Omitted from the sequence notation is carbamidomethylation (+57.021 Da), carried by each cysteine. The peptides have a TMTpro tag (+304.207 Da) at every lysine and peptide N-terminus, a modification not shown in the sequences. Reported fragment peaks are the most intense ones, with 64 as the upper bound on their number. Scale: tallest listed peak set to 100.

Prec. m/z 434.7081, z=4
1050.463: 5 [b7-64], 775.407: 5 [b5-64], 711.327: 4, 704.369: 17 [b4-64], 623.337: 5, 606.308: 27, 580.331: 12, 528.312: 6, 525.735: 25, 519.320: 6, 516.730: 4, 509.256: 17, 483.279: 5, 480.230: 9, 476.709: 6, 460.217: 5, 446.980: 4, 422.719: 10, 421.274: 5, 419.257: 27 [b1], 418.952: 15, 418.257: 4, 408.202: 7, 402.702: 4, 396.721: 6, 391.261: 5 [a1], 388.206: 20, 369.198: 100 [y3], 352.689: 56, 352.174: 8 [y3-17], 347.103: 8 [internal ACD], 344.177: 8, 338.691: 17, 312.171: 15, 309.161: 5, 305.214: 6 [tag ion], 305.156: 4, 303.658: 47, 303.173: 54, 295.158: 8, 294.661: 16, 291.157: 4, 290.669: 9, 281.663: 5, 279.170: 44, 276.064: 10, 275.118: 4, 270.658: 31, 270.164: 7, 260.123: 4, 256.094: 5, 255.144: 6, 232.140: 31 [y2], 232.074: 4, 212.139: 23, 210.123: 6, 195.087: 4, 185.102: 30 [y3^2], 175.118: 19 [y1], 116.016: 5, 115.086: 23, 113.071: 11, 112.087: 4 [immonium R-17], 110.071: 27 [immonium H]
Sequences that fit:
#1 NM(+15.99)MAACDPRHGR (confidence 0.45)
#2 NMM(+15.99)AACDPRHGR (confidence 0.45)

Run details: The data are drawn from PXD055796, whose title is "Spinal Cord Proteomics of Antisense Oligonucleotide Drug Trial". Organism(s): Homo sapiens. Recorded for this sample: run type: fraction series; material: spinal cord tissue; extract: high-pH reversed-phase peptide fraction; fraction: 56. Protease: trypsin. The mass spectrometer used was Orbitrap Astral, with HCD as the fragmentation method.